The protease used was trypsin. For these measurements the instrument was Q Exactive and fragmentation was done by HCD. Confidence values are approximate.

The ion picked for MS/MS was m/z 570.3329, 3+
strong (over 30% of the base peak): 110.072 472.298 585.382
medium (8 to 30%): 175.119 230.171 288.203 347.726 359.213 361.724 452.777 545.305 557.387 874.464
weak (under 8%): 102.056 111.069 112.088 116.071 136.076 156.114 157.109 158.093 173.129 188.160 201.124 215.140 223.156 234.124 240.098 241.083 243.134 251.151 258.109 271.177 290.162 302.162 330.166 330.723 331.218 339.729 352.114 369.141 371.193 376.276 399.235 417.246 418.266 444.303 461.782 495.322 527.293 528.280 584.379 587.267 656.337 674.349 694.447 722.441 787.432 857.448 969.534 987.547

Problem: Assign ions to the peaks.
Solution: 175.119 y1 +R; 288.203 y2 +I; 417.246 y3 +E; 545.305 y4 +Q; 674.349 y5 +E; 787.432 y6 +I; 874.464 y7 +S; 987.547 y8 +L; 359.213 b1 +[TMT6plex]-E; 472.298 b2 +L; 585.382 b3 +L; 722.441 b4 +H; 361.724 b4(2+); 418.266 b5(2+) +L; 461.782 b6(2+) +S; 157.109 y1-H2O; 158.093 y1-NH3; 271.177 y2-NH3; 399.235 y3-H2O; 527.293 y4-H2O; 528.280 y4-NH3; 656.337 y5-H2O; 969.534 y8-H2O; 452.777 b6-H2O(2+); 331.218 a1; 444.303 a2; 557.387 a3; 694.447 a4; 173.129 internal LS-CO; 201.124 internal LS; 215.140 internal IE-CO; 223.156 internal LH-CO; 240.098 internal EQ-H2O; 243.134 internal IE; 251.151 internal LH; 258.109 internal EQ; 330.166 internal SIE; 371.193 internal IEQ; 102.056 immonium E; 110.072 immonium H; 112.088 immonium R-NH3; 230.171 whole tag

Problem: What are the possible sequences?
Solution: [TMT6plex]-ELLHLSIEQEIR (99%)

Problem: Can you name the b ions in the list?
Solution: b1, b2, b3, b4, b5 and b6.

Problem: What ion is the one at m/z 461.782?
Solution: m/z: 461.782 | Ion: b6(2+) | Description: the first 6 residues (ELLHLS), charge 2+